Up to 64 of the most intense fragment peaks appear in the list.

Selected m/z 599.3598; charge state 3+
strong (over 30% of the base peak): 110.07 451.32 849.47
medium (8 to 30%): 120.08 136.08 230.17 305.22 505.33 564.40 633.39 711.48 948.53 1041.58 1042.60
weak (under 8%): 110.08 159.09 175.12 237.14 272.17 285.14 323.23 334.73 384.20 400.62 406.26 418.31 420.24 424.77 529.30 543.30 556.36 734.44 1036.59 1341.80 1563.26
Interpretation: (tmtpro)-TVQTDVHFLK(tmtpro)
ID confidence: 0.99
Modifications: a TMTpro tag on the N-terminus and a TMTpro tag on K10
Error: +4.8 ppm
Matched intensity: 73%
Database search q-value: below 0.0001
Neutral mass: 1795.058 Da
Order not shown by the fragments: none
Identified fragments: imm H (110.07), b5 (849.47), y1 (451.32), y2 (564.40), y3 (711.48), b2 (505.33), imm F (120.08), b6 (948.53), whole tag (305.22), b3 (633.39), internal VH (237.14), b7^2 (543.30), b1 (406.26), b4 (734.44), internal HF (285.14), internal VHF (384.20), y4^2 (424.77)

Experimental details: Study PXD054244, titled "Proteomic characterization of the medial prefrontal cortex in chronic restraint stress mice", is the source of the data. Sample organism: Mus musculus. Sample details: material: medial prefrontal cortex. The peptides come from proteins digested with trypsin. Note that the instrument was Orbitrap Fusion Lumos.